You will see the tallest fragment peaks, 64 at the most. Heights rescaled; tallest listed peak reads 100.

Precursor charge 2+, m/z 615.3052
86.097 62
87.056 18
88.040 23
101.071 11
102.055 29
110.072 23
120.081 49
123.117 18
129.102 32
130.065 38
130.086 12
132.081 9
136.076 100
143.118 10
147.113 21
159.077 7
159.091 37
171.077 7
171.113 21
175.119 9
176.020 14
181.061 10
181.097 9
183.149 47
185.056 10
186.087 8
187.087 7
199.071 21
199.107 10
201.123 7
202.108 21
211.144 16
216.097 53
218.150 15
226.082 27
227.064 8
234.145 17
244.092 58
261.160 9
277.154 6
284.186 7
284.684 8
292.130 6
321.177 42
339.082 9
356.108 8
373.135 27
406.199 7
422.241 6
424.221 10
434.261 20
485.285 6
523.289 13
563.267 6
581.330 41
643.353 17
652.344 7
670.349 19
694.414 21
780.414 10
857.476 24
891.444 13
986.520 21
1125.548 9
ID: NEEYIFLSSK 99%
Modified residues: none | Chemical formula: C56H84N12O19 | Calculated monoisotopic mass: 1228.5976 Da | Precursor error: -1.4 ppm | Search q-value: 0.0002 | Order not fixed by the main ion series: N1-E2
Peak annotations:
ion	m/z
Y immonium	136.08
L/I immonium	86.10
b2	244.09
a2	216.10
F immonium	120.08
y3	321.18
y5	581.33
y1-H2O	129.10
E immonium	102.06
b3	373.14
b2-H2O	226.08
y7	857.48
y6	694.41
y8	986.52
y1	147.11
y4	434.26
a1	87.06
y2	234.15
y1-NH3	130.09
int(YIF)	424.22
int(IF)	261.16
b3-NH3	356.11
b2-NH3	227.06
int(LS)	201.12
int(EYI)	406.20
int(YI)	277.15

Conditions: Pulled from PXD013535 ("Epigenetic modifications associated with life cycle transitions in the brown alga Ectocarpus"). The sample was obtained from Ectocarpus siliculosus. Sample details: strain: Ec32; material: histones from isolated nuclei; extract: acid-extracted histones, SDS-PAGE gel band, protease digest. The proteins had been digested by trypsin. The peptide ions were fragmented by HCD; the mass spectrometer was Q Exactive HF-X.